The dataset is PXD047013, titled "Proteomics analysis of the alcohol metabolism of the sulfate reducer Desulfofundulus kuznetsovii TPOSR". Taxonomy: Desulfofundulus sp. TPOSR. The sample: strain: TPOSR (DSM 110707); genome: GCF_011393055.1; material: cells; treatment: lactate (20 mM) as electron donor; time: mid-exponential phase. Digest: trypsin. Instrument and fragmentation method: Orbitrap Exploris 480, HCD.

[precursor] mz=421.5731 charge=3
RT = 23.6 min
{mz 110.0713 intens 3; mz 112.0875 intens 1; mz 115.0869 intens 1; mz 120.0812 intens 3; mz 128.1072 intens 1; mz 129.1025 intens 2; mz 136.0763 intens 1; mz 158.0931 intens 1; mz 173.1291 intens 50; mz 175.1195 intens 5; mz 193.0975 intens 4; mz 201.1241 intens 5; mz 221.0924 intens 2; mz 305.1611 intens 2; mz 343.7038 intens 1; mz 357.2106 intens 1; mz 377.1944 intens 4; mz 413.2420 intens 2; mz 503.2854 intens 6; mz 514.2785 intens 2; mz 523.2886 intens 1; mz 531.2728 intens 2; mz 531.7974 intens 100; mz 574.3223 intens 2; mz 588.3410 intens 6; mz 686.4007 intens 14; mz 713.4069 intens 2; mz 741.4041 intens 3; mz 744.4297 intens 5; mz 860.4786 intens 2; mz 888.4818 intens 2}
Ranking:
1. SLGYRPGPIFR (99%)
Molecular formula: C59H91N17O14
Calculated monoisotopic mass: 1261.6931 Da
Precursor error: +3.4 ppm
Explained intensity: 88%
Backbone bonds with an ion: 5 of 10
Protein: tRNA nucleotidyltransferase (CCA-adding enzyme) (SAMN02745219_01993, A0A1M6HEQ0)
Location: 829-839
Precursor neutral mass: 1261.697 Da
Marked peaks:
- imm(R-NH3), 112.0875
- imm(F), 120.0812
- imm(Y), 136.0763
- y1-NH3, 158.0931
- a2, 173.1291
- y1, 175.1195
- internal GY-CO, 193.0975
- b2, 201.1241
- internal GY, 221.0924
- y2-NH3, 305.1611
- y6++, 343.7038
- internal GYR, 377.1944
- y7-NH3++, 413.2420
- y8++, 503.2854
- y9-NH3++, 523.2886
- y9++, 531.7974
- y10++, 588.3410
- y6, 686.4007